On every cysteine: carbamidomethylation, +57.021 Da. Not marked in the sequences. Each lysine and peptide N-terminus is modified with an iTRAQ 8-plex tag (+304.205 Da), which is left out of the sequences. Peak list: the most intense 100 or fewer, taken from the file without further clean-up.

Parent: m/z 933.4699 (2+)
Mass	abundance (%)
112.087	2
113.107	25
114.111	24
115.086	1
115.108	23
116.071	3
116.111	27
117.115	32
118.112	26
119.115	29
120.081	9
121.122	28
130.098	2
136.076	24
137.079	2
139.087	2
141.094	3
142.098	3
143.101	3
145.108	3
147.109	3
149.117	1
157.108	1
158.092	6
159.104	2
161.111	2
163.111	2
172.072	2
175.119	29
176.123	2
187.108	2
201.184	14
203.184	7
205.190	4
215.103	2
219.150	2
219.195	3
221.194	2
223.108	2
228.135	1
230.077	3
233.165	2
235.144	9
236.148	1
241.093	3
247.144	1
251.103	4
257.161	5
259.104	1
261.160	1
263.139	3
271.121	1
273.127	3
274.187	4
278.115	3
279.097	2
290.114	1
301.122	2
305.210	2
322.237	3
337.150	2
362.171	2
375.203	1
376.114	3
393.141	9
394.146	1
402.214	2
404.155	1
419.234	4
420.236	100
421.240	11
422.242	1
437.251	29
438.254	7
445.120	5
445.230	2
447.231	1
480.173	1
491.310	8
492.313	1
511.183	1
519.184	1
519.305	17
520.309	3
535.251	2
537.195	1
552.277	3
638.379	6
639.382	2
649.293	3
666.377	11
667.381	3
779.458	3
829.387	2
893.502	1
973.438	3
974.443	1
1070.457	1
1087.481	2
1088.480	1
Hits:
* DVFLNGSYNDYVR | confident, 99%
Share of listed intensity explained: 84%; Measured neutral mass: 1864.925 Da
Labelled peaks:
112.087  imm(R-NH3)
113.107  reporter
114.111  reporter
115.108  reporter
116.111  reporter
117.115  reporter
118.112  reporter
119.115  reporter
121.122  reporter
136.076  imm(Y)
137.079  imm(Y) M+1
157.108  y1-H2O
158.092  y1-NH3
172.072  internal NG
175.119  y1
176.123  y1 M+1
219.150  internal VF-CO
223.108  internal SY-CO
228.135  internal LN
230.077  internal ND
233.165  internal FL-CO
235.144  internal YV-CO
236.148  internal YV-CO M+1
241.093  internal NGS-H2O
247.144  internal VF
251.103  internal SY
257.161  y2-NH3
259.104  internal NGS
261.160  internal FL
263.139  internal YV
274.187  y2
278.115  internal YN
279.097  internal DY
305.210  tag ion
375.203  internal FLN
393.141  internal YND
394.146  internal YND M+1
419.234  y3-H2O
420.236  b1
421.240  b1 M+1
422.242  b1 M+2
437.251  y3
438.254  y3 M+1
480.173  internal SYND
491.310  a2
492.313  a2 M+1
519.305  b2
520.309  b2 M+1
535.251  y4-NH3
552.277  y4
638.379  a3
639.382  a3 M+1
649.293  y5-NH3
666.377  b3
667.381  b3 M+1
779.458  b4
829.387  y6
893.502  b5
973.438  y8
974.443  y8 M+1
1070.457  y9-NH3
1087.481  y9
1088.480  y9 M+1

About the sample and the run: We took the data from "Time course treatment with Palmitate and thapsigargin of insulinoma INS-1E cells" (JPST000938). Sample: Rattus rattus. The sample: material: INS-1E insulinoma cells; strain: INS-1E. The sample was digested using trypsin. Run on LTQ Orbitrap Velos, fragmented with HCD.